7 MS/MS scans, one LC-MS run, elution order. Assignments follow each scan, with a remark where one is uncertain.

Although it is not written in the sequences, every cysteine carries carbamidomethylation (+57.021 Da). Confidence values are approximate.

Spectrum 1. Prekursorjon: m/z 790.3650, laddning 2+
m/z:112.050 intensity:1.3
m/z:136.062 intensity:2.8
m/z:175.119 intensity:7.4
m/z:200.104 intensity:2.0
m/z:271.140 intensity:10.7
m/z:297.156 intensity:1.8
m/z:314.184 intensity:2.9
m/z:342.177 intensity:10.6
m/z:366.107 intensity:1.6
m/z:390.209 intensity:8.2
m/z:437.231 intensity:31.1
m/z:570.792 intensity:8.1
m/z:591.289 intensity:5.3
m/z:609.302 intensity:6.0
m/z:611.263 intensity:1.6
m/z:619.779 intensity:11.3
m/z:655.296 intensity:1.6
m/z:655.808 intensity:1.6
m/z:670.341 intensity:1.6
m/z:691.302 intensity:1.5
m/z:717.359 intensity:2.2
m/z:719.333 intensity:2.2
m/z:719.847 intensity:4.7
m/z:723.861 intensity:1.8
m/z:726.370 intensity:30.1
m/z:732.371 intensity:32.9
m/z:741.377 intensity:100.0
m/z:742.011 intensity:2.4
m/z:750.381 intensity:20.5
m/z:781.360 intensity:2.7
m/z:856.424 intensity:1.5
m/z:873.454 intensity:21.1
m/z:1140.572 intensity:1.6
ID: AAGAAPST[+79.9663]PRTEGASR
Estimated confidence: fair, 80%
Other possibilities: AAGAAPS[+79.9663]TPRTEGASR [speculative, 10%]
The fragments leave the site open.
Explained peaks (top candidate): 175.119 = y1, 390.209 = y4, 873.454 = y8, 437.231 = y8++, 619.779 = y11++, 655.296 = y12++, 719.333 = y14++, 200.104 = b3, 271.140 = b4, 342.177 = b5, 856.424 = y8-NH3, 1140.572 = y11-H3PO4, 570.792 = y11-H3PO4++, 611.263 = y11-NH3++, 670.341 = y14-H3PO4++, 609.302 = b8-H3PO4, 314.184 = a5, 741.377 = precursor-H3PO4++, 781.360 = precursor-H2O++, 297.156 = int(GAAP), 366.107 = int(PST[+79.9663])

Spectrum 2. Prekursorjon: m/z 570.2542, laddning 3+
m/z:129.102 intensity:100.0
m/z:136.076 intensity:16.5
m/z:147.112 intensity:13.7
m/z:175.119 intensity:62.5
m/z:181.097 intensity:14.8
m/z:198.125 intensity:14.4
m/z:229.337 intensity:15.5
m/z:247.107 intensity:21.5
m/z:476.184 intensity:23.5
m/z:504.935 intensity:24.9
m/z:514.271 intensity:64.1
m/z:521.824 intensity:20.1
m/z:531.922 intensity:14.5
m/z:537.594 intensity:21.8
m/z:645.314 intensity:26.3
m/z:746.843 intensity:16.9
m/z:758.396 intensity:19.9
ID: TNS[+79.9663]KSTHDLMTTHR
Estimated confidence: speculative, 30%
Other possibilities: TNSKS[+79.9663]THDLMTTHR [speculative, 20%]; TNSKST[+79.9663]HDLMTTHR [speculative, 20%]; T[+79.9663]NSKSTHDLMTTHR [speculative, 20%]
The fragments leave the site open.
Explained peaks (top candidate): 175.119 = y1, 514.271 = y4, 645.314 = y5, 758.396 = y6, 476.184 = b8++, 537.594 = precursor-H3PO4+++

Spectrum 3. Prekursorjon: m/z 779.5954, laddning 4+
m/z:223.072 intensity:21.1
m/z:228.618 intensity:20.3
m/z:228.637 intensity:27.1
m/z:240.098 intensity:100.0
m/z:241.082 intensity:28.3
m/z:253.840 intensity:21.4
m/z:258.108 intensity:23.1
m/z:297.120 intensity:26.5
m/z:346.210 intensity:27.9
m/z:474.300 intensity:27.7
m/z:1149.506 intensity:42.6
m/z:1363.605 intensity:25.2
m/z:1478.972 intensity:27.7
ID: EQGPPSTIKESS[+79.9663]ESSQTIDDNDSEKAQK
Estimated confidence: speculative, 10%
Other possibilities: EQGPPSTIKESSES[+79.9663]SQTIDDNDSEKAQK [speculative, 10%]; EQGPPSTIKES[+79.9663]SESSQTIDDNDSEKAQK [speculative, 10%]; EQGPPSTIKESSESS[+79.9663]QTIDDNDSEKAQK [speculative, 10%]
The fragments leave the site open.
Explained peaks (top candidate): 346.210 = y3, 474.300 = y4, 1149.506 = y10, 258.108 = b2, 240.098 = b2-H2O, 241.082 = b2-NH3, 297.120 = b3-H2O

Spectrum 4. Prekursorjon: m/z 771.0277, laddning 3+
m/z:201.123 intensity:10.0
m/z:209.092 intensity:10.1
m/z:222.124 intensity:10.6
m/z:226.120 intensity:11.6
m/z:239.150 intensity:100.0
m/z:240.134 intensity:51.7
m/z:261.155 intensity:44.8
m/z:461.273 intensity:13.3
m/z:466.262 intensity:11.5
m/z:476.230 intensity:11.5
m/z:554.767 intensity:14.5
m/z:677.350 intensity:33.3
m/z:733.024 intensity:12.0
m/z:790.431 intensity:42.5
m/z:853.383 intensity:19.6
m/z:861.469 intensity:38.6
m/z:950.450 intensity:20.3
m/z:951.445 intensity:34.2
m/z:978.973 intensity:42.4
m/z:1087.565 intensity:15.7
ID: QKPTKTDEES[+79.9663]PEALTDSLNK
Estimated confidence: fair, 75%
Other possibilities: QKPTKT[+79.9663]DEESPEALTDSLNK [speculative, 10%]
The fragments leave the site open.
Explained peaks (top candidate): 261.155 = y2, 461.273 = y4, 677.350 = y6, 790.431 = y7, 861.469 = y8, 1087.565 = y10, 978.973 = y18-H3PO4++, 239.150 = b2-H2O, 240.134 = b2-NH3, 201.123 = int(SL)

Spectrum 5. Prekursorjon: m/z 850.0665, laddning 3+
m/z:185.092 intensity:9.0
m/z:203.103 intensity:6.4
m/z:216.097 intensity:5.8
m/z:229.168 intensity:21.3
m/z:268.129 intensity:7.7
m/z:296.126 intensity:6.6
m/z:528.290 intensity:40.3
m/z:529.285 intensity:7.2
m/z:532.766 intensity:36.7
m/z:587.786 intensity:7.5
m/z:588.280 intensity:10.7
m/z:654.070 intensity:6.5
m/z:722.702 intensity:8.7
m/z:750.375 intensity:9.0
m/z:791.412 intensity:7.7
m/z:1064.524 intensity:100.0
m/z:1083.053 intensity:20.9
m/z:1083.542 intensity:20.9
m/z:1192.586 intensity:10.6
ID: TTT[+79.9663]PDGSQVYLLQPSQSHPQQR
Estimated confidence: fair, 70%
Other possibilities: T[+79.9663]TTPDGSQVYLLQPSQSHPQQR [speculative, 10%]; TT[+79.9663]TPDGSQVYLLQPSQSHPQQR [speculative, 5%]
The fragments leave the site open.
Explained peaks (top candidate): 528.290 = y4, 1064.524 = y9, 532.766 = y9++, 1192.586 = y10, 791.412 = y13++, 203.103 = b2, 587.786 = y10-H2O++, 588.280 = y10-NH3++, 185.092 = b2-H2O, 216.097 = int(SQ)

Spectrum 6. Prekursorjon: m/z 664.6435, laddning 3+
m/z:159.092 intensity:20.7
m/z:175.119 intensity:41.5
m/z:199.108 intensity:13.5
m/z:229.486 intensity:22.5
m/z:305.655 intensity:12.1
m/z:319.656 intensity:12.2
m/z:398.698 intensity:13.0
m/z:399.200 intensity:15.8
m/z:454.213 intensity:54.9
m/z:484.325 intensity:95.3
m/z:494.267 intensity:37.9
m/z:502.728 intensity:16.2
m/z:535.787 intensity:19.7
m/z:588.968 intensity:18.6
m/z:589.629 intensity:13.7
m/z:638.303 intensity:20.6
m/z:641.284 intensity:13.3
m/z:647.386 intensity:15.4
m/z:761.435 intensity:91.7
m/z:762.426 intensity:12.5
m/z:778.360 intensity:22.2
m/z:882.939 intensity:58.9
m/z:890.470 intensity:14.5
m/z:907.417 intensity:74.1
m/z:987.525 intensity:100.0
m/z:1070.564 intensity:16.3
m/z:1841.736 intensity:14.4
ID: HRENTWT[+79.9663]PENYPIVR
Estimated confidence: firm, 99%
Elemental formula: C85H127N26O28P
Intensity explained: 71%
Bond coverage: 7 of 14
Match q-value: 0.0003
Explained peaks: 175.119 = y1, 484.325 = y4, 647.386 = y5, 761.435 = y6, 890.470 = y7, 987.525 = y8, 494.267 = y8++, 638.303 = b5, 319.656 = b5++, 1070.564 = y9-H3PO4, 535.787 = y9-H3PO4++, 907.417 = b7-H3PO4, 454.213 = b7-H3PO4++, 159.092 = imm(W)

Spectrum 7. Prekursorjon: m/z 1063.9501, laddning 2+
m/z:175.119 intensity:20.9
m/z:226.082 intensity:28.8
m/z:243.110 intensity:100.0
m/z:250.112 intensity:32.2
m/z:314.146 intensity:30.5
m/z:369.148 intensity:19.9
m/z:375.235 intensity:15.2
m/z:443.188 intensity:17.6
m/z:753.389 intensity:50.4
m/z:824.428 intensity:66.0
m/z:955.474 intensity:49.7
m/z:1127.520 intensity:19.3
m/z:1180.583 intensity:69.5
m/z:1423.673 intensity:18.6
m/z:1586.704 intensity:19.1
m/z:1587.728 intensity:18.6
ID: NQAEYDQGS[+79.9663]VMAGGTYSLR
Estimated confidence: firm, 99%
Elemental formula: C85H132N25O35PS
Intensity explained: 81%
Bond coverage: 8 of 18
Explained peaks: 175.119 = y1, 375.235 = y3, 753.389 = y7, 824.428 = y8, 955.474 = y9, 243.110 = b2, 314.146 = b3, 443.188 = b4, 1180.583 = y12-H3PO4, 1423.673 = y14-H3PO4, 226.082 = b2-NH3

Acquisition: Sample origin: Caenorhabditis elegans. Conditions of this sample: material: whole animals, neuronal proteins labelled by TurboID; genotype: pan-neuronal pkc-1(A160E) gain of function; pan-neuronal TurboID; time: young adult; extract: streptavidin-enriched proteins, phosphopeptides. Proteolytic enzyme: trypsin. Instrument: Q Exactive HF (fragmentation by HCD).